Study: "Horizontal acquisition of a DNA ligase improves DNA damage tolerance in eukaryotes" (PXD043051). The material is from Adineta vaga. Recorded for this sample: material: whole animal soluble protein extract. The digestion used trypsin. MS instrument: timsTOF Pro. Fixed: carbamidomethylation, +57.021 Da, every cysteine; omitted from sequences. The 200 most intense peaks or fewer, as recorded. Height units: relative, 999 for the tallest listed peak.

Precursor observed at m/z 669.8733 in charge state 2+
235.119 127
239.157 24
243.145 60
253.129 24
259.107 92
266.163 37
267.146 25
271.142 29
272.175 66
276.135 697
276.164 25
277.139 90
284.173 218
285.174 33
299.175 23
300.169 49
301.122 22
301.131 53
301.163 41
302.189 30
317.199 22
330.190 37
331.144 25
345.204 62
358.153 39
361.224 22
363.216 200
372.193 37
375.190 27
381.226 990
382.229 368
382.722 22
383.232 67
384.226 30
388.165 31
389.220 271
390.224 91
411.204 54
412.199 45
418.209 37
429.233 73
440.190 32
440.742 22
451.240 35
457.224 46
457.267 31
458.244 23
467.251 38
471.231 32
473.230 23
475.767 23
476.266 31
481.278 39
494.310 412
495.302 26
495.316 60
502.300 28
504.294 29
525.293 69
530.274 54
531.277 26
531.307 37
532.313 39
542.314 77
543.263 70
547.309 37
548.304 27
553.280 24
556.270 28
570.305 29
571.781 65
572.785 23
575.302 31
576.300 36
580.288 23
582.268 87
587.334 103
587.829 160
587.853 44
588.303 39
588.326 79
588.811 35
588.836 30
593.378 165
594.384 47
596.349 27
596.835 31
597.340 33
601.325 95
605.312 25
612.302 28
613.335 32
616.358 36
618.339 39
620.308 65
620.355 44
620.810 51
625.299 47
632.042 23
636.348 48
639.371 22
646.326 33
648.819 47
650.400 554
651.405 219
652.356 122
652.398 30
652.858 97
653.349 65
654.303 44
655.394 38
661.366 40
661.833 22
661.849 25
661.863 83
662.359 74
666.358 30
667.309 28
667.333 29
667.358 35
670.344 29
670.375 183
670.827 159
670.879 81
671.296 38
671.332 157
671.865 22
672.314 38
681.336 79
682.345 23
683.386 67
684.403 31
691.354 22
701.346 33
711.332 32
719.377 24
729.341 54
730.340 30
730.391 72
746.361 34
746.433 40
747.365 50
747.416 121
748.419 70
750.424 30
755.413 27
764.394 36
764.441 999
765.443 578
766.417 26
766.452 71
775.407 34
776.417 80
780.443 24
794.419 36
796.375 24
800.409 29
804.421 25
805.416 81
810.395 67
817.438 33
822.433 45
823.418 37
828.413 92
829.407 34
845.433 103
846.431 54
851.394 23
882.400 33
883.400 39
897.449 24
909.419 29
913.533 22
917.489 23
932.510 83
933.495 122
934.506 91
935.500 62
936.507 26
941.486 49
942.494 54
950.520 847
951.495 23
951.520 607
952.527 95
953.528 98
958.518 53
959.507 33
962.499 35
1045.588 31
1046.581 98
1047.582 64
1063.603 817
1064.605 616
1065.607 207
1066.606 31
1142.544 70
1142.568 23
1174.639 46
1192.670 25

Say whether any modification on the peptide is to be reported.
Negative.

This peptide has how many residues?
Its length is 11 residues.

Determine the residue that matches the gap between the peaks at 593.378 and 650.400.
A residue mass of 57.021, that of glycine (G), matches the observed gap of 57.022.

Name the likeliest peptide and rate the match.
- FQLWNGVLPHK [99%]

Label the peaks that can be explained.
internal-PH = 235.12, b2-NH3 = 259.11, y2-H2O = 266.16, y2-NH3 = 267.15, internal-NGV = 271.14, internal-LW-CO = 272.18, b2 = 276.14, b2 isotope = 277.14, y2 = 284.17, y2 isotope = 285.17, internal-LW = 300.17, internal-WN = 301.13, internal-WNG = 358.15, a3 = 361.22, y3-H2O = 363.22, b3-NH3 = 372.19, y3 = 381.23, y3 isotope = 382.23, y7^2+ = 382.72, y3 2nd isotope = 383.23, internal-NGVL = 384.23, b3 = 389.22, b3 isotope = 390.22, internal-WNGV = 457.22, y8-NH3^2+ = 467.25, y8^2+ = 475.77, y4 = 494.31, y4 isotope = 495.32, y9^2+ = 532.31, b4 = 575.30, y10-NH3^2+ = 587.83, b10-NH3^2+ = 588.30, y10-NH3^2+ isotope = 588.33, y5 = 593.38, y5 isotope = 594.38, y6 = 650.40, y6 isotope = 651.41, b5-NH3 = 672.31, b6-NH3 = 729.34, b6-NH3 isotope = 730.34, b6 = 746.36, y7-NH3 = 747.42, y7-NH3 isotope = 748.42, y7 = 764.44, y7 isotope = 765.44, y7 2nd isotope = 766.45, a7 = 817.44, b7-NH3 = 828.41, b7 = 845.43, b7 isotope = 846.43, y8-NH3 = 933.50, y8-NH3 isotope = 934.51, b8-NH3 = 941.49, b8-NH3 isotope = 942.49, y8 = 950.52, y8 isotope = 951.52, y8 2nd isotope = 952.53, y8 3rd isotope = 953.53, b8 = 958.52, y9-NH3 = 1046.58, y9-NH3 isotope = 1047.58, y9 = 1063.60, y9 isotope = 1064.61, y9 2nd isotope = 1065.61, y9 3rd isotope = 1066.61

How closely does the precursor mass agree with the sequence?
The expected m/z is 669.8695, making the error +5.7 ppm.

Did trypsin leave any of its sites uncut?
No, none.

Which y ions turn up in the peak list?
y2, y3, y4, y5, y6, y7, y8 and y9.

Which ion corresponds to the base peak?
It is y7 at m/z 764.441: the last 7 residues (NGVLPHK), charge 1+.